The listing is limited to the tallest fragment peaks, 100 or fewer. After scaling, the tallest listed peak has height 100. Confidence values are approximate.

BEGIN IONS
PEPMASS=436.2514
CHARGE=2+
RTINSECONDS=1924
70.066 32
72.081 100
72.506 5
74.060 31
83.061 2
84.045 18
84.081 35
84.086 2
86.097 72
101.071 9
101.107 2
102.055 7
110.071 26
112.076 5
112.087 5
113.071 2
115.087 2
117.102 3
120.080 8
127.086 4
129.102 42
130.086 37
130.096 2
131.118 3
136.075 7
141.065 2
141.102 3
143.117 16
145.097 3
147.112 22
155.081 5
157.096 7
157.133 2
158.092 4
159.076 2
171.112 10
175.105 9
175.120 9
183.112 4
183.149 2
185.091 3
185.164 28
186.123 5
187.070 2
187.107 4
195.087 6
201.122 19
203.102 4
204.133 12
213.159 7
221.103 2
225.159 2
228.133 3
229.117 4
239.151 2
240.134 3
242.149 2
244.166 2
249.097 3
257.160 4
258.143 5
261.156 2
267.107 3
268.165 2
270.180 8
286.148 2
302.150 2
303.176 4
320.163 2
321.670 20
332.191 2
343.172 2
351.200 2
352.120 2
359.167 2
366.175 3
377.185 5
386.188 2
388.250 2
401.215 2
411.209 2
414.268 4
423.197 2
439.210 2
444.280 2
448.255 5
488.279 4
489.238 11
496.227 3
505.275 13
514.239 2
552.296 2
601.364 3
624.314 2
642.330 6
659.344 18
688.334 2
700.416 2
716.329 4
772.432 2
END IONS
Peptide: VLGIGEAGR [98%]
Modifications: none
Formula: C37H66N12O12
Theoretical neutral mass: 870.4923 Da
Protein: Nitrogen regulatory protein P-II (NITMOv2_2500, A0A0K2GD98)
Neutral mass: 870.488 Da
Annotated peaks:
imm(V)	72.081
imm(L/I)	86.097
a2+	185.164
y7+	659.344
imm(E-H2O)	84.045
y5+	489.238
y1+	175.120
b3+	270.180
imm(E)	102.055
b2+	213.159
imm(R-NH3)	112.087
y3+	303.176
y1-NH3+	158.092
internal-GIG	228.133
y8+	772.432
y3-NH3+	286.148

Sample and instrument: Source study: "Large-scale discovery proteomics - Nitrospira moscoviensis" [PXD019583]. The sample comes from Nitrospira moscoviensis. Sample conditions: run type: fraction series; strain: M-1; genome: NZ_CP011801.1; material: cells; medium: NOB mineral salts medium with nitrite; setting: membrane bioreactor, steady state; extract: soluble protein fraction, high pH reversed-phase fractionated; fraction: high pH fraction 3. Digestion protease: trypsin. MS instrument: Q Exactive.